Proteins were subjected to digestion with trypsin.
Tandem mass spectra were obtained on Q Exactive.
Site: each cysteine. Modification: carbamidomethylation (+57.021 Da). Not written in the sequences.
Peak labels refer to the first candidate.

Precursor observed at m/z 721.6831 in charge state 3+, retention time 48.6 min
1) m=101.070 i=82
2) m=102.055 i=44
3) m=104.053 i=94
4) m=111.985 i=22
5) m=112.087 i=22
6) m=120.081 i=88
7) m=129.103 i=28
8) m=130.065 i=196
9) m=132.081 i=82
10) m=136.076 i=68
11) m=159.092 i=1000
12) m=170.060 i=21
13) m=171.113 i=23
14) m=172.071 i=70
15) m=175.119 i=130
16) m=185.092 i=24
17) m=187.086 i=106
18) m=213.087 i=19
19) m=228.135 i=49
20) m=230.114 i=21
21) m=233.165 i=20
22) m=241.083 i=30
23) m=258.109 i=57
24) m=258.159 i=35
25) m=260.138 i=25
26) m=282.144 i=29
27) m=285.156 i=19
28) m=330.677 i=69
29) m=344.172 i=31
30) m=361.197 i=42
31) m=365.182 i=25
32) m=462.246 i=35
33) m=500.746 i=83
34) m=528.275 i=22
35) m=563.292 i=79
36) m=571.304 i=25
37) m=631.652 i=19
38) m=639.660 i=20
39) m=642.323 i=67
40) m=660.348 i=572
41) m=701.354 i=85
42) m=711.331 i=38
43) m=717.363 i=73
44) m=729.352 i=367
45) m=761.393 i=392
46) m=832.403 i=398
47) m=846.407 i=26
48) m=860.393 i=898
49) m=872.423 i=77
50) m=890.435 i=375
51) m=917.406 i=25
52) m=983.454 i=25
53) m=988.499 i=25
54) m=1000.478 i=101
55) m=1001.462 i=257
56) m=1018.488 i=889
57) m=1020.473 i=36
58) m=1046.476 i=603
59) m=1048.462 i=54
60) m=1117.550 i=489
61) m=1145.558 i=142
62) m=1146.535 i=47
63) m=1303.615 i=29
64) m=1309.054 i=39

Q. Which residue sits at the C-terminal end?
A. Arginine (R)

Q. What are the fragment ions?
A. {"y1 +R": 175.119, "y2 +W": 361.197, "y3 +T": 462.246, "y4 +T": 563.292, "y5 +P": 660.348, "y5^2": 330.677, "y6 +T": 761.393, "y7 +E": 890.435, "y8 +Q": 1018.488, "y9 +V": 1117.550, "b4": 528.275, "b5 +N": 642.323, "b6 +S": 729.352, "b6^2": 365.182, "b7 +M": 860.393, "b8 +W": 1046.476, "b9 +V": 1145.558, "y2-NH3": 344.172, "y7-H2O": 872.423, "y8-H2O": 1000.478, "y8-NH3": 1001.462, "y8-H2O^2": 500.746, "b6-H2O": 711.331, "a6": 701.354, "a7": 832.403, "internal VQ": 228.135, "internal QE-CO": 230.114, "internal QE": 258.109, "Imm-Q": 101.070, "Imm-E": 102.055, "Imm-M": 104.053, "Imm-R-NH3": 112.087, "Imm-W": 159.092}

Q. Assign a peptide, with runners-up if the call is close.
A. RLEENSMWVQETPTTWR
Probability: 99%

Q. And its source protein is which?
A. Rubrerythrin (TPE_1538, S6A051, Treponema pedis), residues 141 to 157.